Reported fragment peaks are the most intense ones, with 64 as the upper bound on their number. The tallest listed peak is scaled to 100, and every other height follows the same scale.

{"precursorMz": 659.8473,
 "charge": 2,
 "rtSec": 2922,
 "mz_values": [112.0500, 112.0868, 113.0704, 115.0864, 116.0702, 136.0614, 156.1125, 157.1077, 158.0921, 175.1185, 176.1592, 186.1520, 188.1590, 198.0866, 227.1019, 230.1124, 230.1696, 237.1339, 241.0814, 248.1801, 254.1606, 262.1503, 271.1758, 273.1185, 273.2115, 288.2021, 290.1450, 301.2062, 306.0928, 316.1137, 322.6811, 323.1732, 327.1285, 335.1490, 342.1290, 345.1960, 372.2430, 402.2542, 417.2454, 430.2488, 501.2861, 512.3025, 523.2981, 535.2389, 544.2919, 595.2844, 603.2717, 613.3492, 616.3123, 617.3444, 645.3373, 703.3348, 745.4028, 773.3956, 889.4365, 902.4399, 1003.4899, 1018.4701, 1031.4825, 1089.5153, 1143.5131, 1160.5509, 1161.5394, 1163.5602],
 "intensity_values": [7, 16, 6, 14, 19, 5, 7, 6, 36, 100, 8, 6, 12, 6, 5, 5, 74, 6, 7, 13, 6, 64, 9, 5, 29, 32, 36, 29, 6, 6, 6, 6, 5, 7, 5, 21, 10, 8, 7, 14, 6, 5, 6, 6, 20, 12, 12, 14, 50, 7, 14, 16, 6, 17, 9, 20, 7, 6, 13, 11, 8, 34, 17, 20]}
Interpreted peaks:
175.1185	y(1) +R
288.2021	y(2) +L
417.2454	y(3) +E
889.4365	y(7)
1018.4701	y(8) +E
301.2062	b(1) +[TMT6plex]-A
430.2488	b(2) +E
544.2919	b(3) +N
645.3373	b(4) +T
773.3956	b(5) +Q
902.4399	b(6) +E
1031.4825	b(7) +E
157.1077	y(1)-H2O
158.0921	y(1)-NH3
271.1758	y(2)-NH3
273.2115	a(1)
402.2542	a(2)
617.3444	a(4)
745.4028	a(5)
1003.4899	a(7)
112.0868	R-NH3 immonium
230.1696	whole tag
Match: [TMT6plex]-AENTQEELR
Match confidence: very likely, 90%
Modified residues: a TMT 6/10/11-plex tag on the N-terminus | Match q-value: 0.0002 | Source protein: Nuclear distribution protein nudE homolog 1 (NDE1, Q9NXR1) | Protein positions: 29-37 | Neutral mass: 1317.680 Da | Residues whose order the peaks leave open: none

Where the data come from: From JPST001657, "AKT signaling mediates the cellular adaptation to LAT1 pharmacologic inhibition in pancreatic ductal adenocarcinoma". Organism(s): Homo sapiens. Conditions of this sample: strain: MIA PaCa-2; material: cells. The proteins underwent trypsin digestion. Run on Q Exactive.